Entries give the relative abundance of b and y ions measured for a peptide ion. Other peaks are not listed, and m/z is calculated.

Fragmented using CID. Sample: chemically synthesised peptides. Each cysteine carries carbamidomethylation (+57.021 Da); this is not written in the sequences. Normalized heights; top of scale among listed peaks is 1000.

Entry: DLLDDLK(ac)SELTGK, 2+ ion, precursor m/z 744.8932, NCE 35
229.118/120 [b2]
342.202/180 [b3]
457.229/190 [b4]
459.269/50 [y8^2]
471.743/20 [b8^2]
536.264/20 [b9^2]
547.309/10 [y5]
572.256/250 [b5]
574.296/40 [y10^2]
592.806/10 [b10^2]
630.838/940 [y11^2]
634.341/20 [y6]
643.330/30 [b11^2]
671.840/30 [b12^2]
685.340/1000 [b6]
687.380/40 [y12^2]
804.446/890 [y7]
855.446/10 [b7]
917.530/320 [y8]
1032.557/420 [y9]
1147.584/860 [y10]
1260.668/140 [y11]
1342.674/40 [b12]

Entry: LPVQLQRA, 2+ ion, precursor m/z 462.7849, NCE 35
211.144/90 [b2]
246.156/60 [y2]
310.213/50 [b3]
357.716/60 [y6^2]
374.215/180 [y3]
406.243/1000 [y7^2]
418.261/160 [b7^2]
438.271/80 [b4]
487.299/210 [y4]
551.355/40 [b5]
615.357/290 [y5]
679.414/30 [b6]
714.426/230 [y6]
811.478/60 [y7]

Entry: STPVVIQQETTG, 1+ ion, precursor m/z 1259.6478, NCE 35
484.277/32 [b5]
535.236/81 [y5]
597.361/48 [b6]
663.294/226 [y6]
725.419/129 [b7]
776.378/226 [y7]
853.478/274 [b8]
875.447/113 [y8]
982.520/726 [b9]
1071.568/1000 [y10]
1083.568/645 [b10]
1184.616/823 [b11]

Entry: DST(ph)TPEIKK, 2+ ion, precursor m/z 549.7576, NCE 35
203.066/20 [b2]
259.171/20 [y4^2]
275.208/50 [y2]
358.221/10 [y6^2]
384.080/50 [b3]
388.292/70 [y3]
448.728/40 [y7^2]
476.705/30 [b8^2]
485.128/50 [b4]
492.244/960 [y8^2]
517.334/1000 [y4]
614.387/220 [y5]
711.223/10 [b6]
715.435/180 [y6]
824.307/40 [b7]
952.402/30 [b8]

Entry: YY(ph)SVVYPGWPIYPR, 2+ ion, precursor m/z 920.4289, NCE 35
272.172/20 [y2]
407.100/100 [b2]
435.235/40 [y3]
494.132/20 [b3]
548.319/10 [y4]
574.798/60 [y9^2]
593.201/70 [b4]
645.372/430 [y5]
673.866/120 [y11^2]
692.269/160 [b5]
831.451/30 [y6]
838.897/20 [y13^2]
855.332/410 [b6]
888.473/50 [y7]
952.385/10 [b7]
985.525/1000 [y8]
1009.407/10 [b8]
1148.589/480 [y9]
1195.486/280 [b9]
1247.657/60 [y10]
1405.623/40 [b11]
1433.758/20 [y12]
1568.686/60 [b12]

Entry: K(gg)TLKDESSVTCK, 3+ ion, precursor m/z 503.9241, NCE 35
147.113/20 [y1]
254.133/50 [y4^2]
293.190/40 [b4^2]
297.649/70 [y5^2]
307.143/180 [y2]
341.165/150 [y6^2]
344.193/140 [b2]
350.703/200 [b5^2]
405.687/20 [y7^2]
408.191/1000 [y3]
415.224/520 [b6^2]
457.277/190 [b3]
458.740/720 [b7^2]
463.200/40 [y8^2]
507.260/90 [y4]
527.248/170 [y9^2]
551.791/230 [b9^2]
583.790/470 [y10^2]
585.372/140 [b4]
594.292/840 [y5]
602.314/70 [b10^2]
634.314/230 [y11^2]
681.324/730 [y6]
682.330/310 [b11^2]
700.399/110 [b5]
810.366/60 [y7]
829.441/170 [b6]
916.473/70 [b7]
925.393/60 [y8]
1003.505/40 [b8]
1102.574/10 [b9]

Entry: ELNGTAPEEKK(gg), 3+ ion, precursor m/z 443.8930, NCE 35
195.129/30 [y2^2]
243.134/40 [b2]
259.650/20 [y3^2]
261.156/10 [y1]
324.172/20 [y4^2]
357.177/90 [b3]
372.698/1000 [y5^2]
389.251/60 [y2]
408.217/960 [y6^2]
414.198/210 [b4]
458.740/230 [y7^2]
487.251/680 [y8^2]
515.246/10 [b5]
518.293/50 [y3]
535.262/80 [b10^2]
544.273/410 [y9^2]
586.283/50 [b6]
600.815/40 [y10^2]
647.336/60 [y4]
744.389/60 [y5]

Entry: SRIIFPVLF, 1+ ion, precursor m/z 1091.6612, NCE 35
357.224/50 [b3]
470.309/120 [b4]
475.292/190 [y4]
617.377/250 [b5]
622.360/140 [y5]
714.430/60 [b6]
813.498/320 [b7]
926.582/1000 [b8]
1004.629/30 [y8]

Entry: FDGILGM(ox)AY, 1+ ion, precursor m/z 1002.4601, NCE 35
320.124/20 [b3]
400.154/30 [y3]
433.208/40 [b4]
457.175/100 [y4]
546.292/100 [b5]
570.259/410 [y5]
603.314/80 [b6]
683.343/40 [y6]
740.365/230 [y7]
750.349/560 [b7]
821.386/1000 [b8]
855.392/40 [y8]